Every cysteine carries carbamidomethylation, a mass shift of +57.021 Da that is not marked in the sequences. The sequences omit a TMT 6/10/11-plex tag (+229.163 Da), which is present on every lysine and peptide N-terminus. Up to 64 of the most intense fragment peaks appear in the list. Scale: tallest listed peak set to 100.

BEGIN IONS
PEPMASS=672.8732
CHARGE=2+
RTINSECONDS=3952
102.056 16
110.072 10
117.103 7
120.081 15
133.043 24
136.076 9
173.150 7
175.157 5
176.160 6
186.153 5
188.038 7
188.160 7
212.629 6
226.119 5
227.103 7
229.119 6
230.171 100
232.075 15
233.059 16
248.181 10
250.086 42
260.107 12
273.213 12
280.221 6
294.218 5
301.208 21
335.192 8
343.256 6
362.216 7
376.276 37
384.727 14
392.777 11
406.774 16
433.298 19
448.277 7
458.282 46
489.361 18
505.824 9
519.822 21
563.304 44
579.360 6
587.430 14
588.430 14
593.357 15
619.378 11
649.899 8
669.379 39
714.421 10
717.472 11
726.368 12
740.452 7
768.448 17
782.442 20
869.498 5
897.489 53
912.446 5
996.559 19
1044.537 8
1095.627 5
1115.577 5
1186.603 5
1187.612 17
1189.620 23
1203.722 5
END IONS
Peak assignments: 230.17 intact tag | 563.30 b3 | 376.28 y1 | 301.21 b1 | 782.44 y4 | 433.30 y2 | 120.08 imm F | 726.37 b4 | 273.21 a1 | 619.38 y3 | 136.08 imm Y | 1044.54 y6 | 448.28 b2 | 912.45 b5
Putative IDs:
* AFDYWGK - 99%
Cleavages seen: 6 of 6 | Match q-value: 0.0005 | Measured neutral mass: 1343.732 Da | Cleavage: one end was not made by the enzyme | Residues whose order the peaks leave open: none

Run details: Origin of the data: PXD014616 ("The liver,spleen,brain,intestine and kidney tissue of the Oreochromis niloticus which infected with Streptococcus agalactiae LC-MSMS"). The sample was prepared from Oreochromis niloticus niloticus. Conditions of this sample: fraction: 5. Enzyme used for proteolysis: trypsin. Acquisition: HCD on Q Exactive.